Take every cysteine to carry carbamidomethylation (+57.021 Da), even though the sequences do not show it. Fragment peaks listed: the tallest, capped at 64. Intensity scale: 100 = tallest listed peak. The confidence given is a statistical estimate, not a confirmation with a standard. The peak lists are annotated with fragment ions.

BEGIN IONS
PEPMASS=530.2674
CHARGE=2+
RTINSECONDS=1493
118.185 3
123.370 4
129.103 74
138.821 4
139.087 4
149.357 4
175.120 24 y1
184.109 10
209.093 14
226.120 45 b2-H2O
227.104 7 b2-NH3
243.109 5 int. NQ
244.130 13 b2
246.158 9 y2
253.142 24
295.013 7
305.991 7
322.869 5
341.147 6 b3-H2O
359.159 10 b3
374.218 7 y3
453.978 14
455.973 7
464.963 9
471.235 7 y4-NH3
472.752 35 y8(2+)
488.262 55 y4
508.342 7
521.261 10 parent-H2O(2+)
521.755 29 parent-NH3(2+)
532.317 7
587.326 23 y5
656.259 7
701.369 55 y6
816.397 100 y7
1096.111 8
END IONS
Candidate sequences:
* DKDNVNQAR (very high)
Theoretical neutral mass: 1058.5105 Da; Cleavages seen: 8 of 8; Precursor neutral mass: 1058.520 Da; Stretches of unproven order: none

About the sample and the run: Biological source: Homo sapiens. The data were collected using HCD fragmentation.